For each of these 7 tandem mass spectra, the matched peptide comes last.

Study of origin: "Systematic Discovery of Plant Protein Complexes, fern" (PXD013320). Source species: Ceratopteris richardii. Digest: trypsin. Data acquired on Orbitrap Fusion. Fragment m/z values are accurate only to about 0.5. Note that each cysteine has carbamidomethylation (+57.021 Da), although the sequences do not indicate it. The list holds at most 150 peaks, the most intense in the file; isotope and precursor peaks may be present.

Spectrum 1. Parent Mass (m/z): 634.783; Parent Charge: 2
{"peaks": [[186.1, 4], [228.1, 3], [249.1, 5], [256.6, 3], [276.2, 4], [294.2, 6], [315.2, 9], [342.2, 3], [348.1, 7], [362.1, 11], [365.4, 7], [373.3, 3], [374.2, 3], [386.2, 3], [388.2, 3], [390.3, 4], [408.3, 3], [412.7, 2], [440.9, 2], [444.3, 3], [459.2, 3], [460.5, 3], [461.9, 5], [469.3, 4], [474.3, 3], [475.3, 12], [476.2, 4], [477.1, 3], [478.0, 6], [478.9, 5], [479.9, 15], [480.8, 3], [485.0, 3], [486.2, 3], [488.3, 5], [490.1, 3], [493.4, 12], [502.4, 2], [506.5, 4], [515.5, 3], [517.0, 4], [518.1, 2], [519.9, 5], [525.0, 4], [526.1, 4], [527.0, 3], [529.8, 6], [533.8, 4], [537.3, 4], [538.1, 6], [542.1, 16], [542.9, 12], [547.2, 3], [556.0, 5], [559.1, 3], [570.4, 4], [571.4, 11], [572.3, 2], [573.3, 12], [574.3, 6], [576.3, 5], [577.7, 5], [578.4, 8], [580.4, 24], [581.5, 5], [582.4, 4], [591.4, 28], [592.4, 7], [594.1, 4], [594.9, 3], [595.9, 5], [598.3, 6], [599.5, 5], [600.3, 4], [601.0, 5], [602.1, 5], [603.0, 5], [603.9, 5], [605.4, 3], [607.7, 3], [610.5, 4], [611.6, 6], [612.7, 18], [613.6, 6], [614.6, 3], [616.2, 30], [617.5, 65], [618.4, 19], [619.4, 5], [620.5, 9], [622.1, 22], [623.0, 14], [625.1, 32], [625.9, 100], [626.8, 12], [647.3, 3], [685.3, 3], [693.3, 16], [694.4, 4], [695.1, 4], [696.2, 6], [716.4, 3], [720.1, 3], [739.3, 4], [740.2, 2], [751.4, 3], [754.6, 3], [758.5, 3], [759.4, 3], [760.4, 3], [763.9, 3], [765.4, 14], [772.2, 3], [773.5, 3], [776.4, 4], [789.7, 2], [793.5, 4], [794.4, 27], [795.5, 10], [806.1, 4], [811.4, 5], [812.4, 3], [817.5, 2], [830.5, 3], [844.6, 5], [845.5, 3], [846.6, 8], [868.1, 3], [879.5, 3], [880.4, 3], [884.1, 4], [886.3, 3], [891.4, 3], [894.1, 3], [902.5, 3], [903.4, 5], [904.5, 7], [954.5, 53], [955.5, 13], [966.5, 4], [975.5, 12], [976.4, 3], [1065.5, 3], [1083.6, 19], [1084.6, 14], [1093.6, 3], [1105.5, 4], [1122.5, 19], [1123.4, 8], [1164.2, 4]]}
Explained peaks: 625.9 = precursor-18^2 | 954.5 = y8 | 794.4 = y7 | 1083.6 = y9 | 1122.5 = b10 | 693.3 = y6 | 1084.6 = y9 13C | 955.5 = y8 13C | 975.5 = b9 | 493.4 = y4 | 475.3 = y4-18 or b4 | 795.5 = y7 13C | 315.2 = b3 | 1123.4 = b10 13C | 365.4 = y3 | 294.2 = y2 | 576.3 = b5 | 186.1 = b2 | 276.2 = y2-18 | 1105.5 = b10-17 | 694.4 = y6 13C | 976.4 = b9 13C | 647.3 = b6 | 1065.5 = y9-18
Matches:
1) NAECTAEQAFK 0.99
Calculated mass: 1267.5503 Da | Protein's organism: Ceratopteris richardii

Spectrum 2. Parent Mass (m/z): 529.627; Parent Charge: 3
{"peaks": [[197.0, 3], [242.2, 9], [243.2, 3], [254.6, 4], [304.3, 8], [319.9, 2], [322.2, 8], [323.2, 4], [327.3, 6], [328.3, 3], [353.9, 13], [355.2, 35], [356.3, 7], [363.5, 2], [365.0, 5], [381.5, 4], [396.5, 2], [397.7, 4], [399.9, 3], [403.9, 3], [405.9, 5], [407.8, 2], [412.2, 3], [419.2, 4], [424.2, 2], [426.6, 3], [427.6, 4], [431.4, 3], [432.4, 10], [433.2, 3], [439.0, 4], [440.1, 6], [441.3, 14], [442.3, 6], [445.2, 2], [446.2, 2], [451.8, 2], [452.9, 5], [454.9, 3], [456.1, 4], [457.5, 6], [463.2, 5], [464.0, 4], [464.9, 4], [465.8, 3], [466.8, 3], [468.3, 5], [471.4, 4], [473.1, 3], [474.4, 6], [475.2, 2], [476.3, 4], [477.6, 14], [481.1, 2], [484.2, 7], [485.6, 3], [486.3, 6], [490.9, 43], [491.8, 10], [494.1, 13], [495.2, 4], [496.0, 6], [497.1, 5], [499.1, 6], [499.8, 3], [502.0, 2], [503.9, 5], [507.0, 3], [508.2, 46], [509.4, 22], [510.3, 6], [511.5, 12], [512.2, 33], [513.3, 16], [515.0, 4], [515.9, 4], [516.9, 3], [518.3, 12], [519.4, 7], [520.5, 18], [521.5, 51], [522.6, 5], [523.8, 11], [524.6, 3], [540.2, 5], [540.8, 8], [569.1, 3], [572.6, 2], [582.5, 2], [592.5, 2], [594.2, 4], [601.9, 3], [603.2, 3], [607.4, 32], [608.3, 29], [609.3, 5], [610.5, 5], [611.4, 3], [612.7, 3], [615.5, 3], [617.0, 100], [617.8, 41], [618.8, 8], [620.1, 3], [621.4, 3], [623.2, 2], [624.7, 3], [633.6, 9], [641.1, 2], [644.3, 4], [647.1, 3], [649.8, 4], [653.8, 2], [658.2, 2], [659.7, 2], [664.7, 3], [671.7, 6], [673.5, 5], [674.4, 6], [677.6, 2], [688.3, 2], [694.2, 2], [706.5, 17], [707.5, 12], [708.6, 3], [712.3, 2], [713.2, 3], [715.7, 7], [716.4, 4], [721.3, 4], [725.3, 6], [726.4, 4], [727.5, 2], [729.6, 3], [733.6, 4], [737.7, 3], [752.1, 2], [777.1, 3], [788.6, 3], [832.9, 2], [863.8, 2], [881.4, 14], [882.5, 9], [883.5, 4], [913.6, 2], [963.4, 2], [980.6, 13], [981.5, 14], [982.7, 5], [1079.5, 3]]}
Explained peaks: 617.0 = y10^2 | 508.2 = y3 | 490.9 = b10^2 | 355.2 = b4 or b7^2 | 607.4 = y4 | 706.5 = y5 | 881.4 = b9 | 441.3 = b9^2 | 980.6 = b10 | 353.9 = y5^2 | 523.8 = precursor-18^3 | 432.4 = b9-18^2 | 242.2 = b3 | 633.6 = b12^2 | 882.5 = b9 13C | 322.2 = y2 | 1079.5 = b11
Matches:
1) AGLIPQETAVVWFR 0.99
Calculated mass: 1585.8617 Da | Protein's organism: Ceratopteris richardii

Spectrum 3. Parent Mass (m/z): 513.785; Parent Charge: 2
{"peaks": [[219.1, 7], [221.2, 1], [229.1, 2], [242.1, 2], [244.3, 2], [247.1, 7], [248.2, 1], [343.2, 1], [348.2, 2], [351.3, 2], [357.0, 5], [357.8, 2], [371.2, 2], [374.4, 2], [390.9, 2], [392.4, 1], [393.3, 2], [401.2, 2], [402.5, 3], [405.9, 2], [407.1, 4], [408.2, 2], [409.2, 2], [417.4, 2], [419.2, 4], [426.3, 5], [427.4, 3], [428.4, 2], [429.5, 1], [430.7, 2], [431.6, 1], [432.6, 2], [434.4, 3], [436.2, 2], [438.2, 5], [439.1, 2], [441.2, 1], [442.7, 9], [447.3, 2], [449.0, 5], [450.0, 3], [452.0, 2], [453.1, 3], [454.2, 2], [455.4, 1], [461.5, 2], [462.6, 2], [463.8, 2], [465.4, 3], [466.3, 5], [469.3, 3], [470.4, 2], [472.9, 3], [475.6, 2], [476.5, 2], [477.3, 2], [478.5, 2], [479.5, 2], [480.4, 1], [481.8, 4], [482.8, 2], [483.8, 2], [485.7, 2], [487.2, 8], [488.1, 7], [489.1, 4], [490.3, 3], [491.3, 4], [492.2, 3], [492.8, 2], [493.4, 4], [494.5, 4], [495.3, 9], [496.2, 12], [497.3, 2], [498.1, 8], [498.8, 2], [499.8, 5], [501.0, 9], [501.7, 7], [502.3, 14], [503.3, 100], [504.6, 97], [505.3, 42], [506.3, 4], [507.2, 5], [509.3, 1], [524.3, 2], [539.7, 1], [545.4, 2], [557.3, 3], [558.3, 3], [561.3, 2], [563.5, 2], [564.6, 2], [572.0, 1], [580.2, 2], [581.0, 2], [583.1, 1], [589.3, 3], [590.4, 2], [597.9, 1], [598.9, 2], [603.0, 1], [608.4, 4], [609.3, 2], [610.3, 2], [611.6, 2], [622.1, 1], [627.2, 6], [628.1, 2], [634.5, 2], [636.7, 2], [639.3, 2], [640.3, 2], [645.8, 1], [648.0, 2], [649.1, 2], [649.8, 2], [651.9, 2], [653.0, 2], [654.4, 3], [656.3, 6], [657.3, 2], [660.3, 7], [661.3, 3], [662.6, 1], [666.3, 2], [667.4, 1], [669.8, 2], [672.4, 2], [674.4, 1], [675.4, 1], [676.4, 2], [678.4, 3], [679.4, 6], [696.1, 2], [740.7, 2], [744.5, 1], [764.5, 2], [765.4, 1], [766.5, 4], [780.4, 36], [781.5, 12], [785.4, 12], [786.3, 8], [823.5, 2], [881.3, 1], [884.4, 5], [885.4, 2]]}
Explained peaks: 504.6 = precursor-18^2 | 780.4 = y8 | 781.5 = y8 13C | 247.1 = b2 | 219.1 = a2 | 679.4 = y7 | 438.2 = y4 | 608.4 = y6 | 491.3 = y5-18 | 419.2 = b4 | 589.3 = b6 | 348.2 = b3 | 401.2 = b4-18 | 439.1 = y4 13C | 590.4 = b6 13C
Matches:
1) FVTAVASFGK 0.95
Calculated mass: 1025.5546 Da | Protein's organism: Ceratopteris richardii

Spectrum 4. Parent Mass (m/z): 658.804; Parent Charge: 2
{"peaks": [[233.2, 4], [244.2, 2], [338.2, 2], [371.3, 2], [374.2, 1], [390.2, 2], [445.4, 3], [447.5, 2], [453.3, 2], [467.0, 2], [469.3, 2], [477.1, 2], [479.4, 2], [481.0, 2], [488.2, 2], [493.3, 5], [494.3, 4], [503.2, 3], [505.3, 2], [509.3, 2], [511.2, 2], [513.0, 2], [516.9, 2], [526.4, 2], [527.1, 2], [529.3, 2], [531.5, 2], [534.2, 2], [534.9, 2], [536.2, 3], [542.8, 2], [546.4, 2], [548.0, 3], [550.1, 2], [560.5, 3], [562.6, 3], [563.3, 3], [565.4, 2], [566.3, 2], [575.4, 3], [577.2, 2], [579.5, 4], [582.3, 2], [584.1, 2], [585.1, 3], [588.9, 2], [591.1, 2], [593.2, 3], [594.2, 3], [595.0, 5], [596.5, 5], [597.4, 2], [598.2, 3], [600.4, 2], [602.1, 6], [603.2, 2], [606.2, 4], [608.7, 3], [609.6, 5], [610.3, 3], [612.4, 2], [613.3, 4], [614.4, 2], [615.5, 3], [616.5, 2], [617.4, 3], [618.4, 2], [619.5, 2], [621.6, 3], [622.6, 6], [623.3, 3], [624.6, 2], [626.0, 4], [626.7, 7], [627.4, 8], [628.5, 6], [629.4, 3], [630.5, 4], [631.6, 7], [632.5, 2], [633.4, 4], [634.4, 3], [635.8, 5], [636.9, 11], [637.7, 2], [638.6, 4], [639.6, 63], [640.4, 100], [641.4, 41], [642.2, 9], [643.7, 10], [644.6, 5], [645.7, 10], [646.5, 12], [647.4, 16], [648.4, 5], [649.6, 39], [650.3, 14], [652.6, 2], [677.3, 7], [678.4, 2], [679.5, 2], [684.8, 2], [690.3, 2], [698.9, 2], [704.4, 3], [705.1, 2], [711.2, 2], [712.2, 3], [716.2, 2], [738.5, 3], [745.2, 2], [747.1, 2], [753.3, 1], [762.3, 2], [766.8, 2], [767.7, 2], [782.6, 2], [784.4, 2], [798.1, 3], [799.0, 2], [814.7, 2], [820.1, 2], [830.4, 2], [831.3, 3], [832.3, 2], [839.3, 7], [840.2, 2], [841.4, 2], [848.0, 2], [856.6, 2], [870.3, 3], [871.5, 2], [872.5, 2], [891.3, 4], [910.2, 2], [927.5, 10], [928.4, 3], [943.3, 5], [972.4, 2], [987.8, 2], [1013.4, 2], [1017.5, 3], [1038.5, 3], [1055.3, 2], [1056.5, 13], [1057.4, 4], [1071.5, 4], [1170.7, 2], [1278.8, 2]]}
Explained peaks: 649.6 = precursor-18^2 | 1056.5 = y9 or b9 | 927.5 = y8 or b8 | 233.2 = a2 | 711.2 = b6
Matches:
1) FLESSFESENK 0.90
Calculated mass: 1315.5932 Da | Protein's organism: Ceratopteris richardii

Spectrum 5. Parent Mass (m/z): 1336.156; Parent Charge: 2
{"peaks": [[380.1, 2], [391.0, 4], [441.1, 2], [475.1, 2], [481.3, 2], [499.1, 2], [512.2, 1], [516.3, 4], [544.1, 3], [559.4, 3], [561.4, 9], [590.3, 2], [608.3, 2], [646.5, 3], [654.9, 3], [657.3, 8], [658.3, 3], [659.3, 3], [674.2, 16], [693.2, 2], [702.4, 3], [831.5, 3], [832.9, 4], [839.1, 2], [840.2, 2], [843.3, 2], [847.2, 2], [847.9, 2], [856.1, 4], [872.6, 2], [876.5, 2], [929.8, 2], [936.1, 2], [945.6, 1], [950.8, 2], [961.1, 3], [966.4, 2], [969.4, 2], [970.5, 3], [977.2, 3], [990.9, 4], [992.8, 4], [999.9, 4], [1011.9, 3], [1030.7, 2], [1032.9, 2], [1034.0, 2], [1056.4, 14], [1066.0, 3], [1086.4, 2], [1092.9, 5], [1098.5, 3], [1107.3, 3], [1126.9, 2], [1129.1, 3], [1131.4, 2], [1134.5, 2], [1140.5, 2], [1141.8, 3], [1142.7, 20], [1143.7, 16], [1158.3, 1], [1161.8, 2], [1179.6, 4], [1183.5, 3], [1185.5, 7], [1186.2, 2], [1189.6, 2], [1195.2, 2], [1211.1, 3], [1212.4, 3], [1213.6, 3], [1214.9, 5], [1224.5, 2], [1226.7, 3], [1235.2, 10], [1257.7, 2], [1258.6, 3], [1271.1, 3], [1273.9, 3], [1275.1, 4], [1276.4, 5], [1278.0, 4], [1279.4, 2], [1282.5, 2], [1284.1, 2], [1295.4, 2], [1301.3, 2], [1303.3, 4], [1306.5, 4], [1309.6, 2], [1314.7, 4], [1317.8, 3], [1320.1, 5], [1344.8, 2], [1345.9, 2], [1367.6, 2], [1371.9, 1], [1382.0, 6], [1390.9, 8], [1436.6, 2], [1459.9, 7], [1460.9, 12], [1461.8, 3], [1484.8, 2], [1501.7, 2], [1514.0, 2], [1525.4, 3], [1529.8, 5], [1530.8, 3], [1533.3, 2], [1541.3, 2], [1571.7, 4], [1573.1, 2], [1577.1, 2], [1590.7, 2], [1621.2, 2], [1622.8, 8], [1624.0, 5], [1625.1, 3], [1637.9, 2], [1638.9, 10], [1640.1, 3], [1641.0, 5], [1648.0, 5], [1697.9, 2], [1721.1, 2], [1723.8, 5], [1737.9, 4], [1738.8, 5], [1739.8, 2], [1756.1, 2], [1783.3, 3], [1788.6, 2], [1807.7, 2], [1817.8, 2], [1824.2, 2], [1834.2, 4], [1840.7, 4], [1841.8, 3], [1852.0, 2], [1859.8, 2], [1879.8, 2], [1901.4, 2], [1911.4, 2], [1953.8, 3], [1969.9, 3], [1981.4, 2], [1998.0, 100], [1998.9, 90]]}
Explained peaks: 1998.0 = y17 | 1998.9 = y17 13C | 1142.7 = y10 | 1143.7 = y10 13C | 674.2 = b6 | 1056.4 = y18^2 | 561.4 = b5 | 657.3 = b6-17 | 1622.8 = y14 | 1459.9 = y13 | 1738.8 = y15 13C | 1529.8 = b13 | 1840.7 = b16 | 1737.9 = y15 | 391.0 = b3 | 831.5 = y7 | 1841.8 = b16 13C | 702.4 = y6 | 646.5 = a6 | 1969.9 = b17 | 1530.8 = b13 13C | 658.3 = b6-17 13C
Matches:
1) NEFVALPYDYDSDPTLELDTLLK 0.99
Calculated mass: 2670.2952 Da | Protein's organism: Ceratopteris richardii

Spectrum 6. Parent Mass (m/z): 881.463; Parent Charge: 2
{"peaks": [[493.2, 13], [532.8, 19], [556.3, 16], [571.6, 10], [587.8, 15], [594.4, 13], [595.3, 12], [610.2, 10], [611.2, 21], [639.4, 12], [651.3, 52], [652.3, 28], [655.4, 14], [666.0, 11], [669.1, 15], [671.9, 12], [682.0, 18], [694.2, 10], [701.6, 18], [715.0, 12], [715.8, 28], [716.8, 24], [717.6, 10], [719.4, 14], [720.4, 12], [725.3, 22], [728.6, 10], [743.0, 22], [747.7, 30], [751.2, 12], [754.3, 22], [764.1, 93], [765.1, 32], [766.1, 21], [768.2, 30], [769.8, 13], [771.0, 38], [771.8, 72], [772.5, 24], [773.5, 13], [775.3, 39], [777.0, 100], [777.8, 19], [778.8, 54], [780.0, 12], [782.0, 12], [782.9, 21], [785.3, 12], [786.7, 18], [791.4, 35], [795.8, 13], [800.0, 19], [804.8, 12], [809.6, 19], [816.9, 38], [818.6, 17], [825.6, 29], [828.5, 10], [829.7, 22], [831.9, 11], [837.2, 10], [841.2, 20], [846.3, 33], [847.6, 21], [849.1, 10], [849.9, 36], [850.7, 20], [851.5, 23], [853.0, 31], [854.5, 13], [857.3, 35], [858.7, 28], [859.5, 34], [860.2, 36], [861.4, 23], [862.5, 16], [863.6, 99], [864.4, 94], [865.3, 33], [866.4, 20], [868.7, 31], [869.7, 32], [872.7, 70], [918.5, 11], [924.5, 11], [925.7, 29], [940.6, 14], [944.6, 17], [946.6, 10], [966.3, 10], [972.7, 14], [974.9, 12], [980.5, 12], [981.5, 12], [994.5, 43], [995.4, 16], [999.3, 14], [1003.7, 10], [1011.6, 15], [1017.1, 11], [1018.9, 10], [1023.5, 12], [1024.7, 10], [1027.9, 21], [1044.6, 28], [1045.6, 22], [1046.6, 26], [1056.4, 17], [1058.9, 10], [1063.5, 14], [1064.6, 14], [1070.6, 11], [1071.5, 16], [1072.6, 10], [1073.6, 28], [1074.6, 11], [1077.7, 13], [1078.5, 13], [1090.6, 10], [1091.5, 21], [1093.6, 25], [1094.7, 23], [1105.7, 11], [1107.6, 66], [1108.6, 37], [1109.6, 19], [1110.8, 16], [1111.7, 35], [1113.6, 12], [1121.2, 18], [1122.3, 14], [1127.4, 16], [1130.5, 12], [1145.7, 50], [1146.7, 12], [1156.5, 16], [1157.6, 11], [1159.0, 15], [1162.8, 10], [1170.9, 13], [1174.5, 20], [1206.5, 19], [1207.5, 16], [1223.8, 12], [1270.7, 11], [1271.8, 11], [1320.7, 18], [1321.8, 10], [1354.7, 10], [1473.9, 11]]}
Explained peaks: 872.7 = precursor-18^2 | 1107.6 = y11 | 651.3 = y7 | 994.5 = y10 | 1108.6 = y11 13C | 1111.7 = b10 | 652.3 = y7 13C | 1093.6 = b10-18 | 1206.5 = y12 | 1320.7 = y13 | 1207.5 = y12 13C | 556.3 = b5 | 995.4 = y10 13C | 655.4 = b6 | 493.2 = y5 | 594.4 = y6 | 1321.8 = y13 13C
Matches:
1) VDVQNVLETLGTGFGGR 0.99
Calculated mass: 1760.9057 Da | Protein's organism: Ceratopteris richardii

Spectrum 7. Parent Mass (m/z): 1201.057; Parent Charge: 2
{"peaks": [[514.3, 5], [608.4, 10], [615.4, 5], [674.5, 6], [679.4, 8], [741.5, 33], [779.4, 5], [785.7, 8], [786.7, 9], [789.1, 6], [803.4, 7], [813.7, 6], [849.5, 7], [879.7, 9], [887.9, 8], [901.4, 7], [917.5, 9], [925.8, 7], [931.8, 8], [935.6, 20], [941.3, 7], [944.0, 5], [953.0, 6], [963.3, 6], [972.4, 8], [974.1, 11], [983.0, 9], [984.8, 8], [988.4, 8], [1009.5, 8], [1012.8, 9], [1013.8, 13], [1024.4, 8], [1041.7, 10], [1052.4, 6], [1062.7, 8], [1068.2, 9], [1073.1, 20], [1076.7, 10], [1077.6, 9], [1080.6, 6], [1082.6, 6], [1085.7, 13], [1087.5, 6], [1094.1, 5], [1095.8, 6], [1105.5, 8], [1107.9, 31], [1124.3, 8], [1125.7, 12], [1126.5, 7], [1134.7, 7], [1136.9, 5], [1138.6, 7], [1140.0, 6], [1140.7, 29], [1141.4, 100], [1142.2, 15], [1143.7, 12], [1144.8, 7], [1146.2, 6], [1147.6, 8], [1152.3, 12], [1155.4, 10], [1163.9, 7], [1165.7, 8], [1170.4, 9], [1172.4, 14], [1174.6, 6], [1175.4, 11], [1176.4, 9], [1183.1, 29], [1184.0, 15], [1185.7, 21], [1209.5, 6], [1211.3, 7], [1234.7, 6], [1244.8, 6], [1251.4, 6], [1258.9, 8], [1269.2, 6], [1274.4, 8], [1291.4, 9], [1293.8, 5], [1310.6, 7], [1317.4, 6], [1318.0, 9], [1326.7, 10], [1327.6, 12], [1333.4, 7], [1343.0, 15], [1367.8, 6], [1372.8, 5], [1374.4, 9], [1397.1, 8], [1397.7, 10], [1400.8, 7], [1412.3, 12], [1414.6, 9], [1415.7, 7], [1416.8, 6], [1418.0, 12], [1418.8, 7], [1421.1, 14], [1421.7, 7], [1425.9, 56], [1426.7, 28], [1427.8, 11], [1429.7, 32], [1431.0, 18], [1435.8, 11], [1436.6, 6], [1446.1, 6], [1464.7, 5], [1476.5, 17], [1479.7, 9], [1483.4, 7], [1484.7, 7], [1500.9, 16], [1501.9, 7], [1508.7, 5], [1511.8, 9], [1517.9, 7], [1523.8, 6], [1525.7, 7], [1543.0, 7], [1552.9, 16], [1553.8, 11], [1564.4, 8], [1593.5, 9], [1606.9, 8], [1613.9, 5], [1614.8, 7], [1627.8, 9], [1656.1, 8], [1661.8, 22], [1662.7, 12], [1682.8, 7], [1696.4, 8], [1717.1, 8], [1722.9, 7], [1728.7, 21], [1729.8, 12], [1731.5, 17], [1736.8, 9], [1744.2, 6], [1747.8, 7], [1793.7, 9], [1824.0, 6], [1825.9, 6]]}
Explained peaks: 1429.7 = y14 | 1728.7 = y17 | 1552.9 = b14 | 1500.9 = y15 | 1729.8 = y17 13C | 1553.8 = b14 13C | 608.4 = y6 | 1012.8 = y10 or y20-18^2 | 1793.7 = b17 | 972.4 = b9 | 679.4 = y7 | 1722.9 = b16 | 901.4 = b8 | 849.5 = y9 | 1501.9 = y15 13C | 1824.0 = y18-18 | 1613.9 = y16 | 1372.8 = b13-17
Matches:
1) TEEEAIDLANDSTYGLAGAVM[Oxidation]SK 0.90
Calculated mass: 2400.1003 Da | Protein's organism: Ceratopteris richardii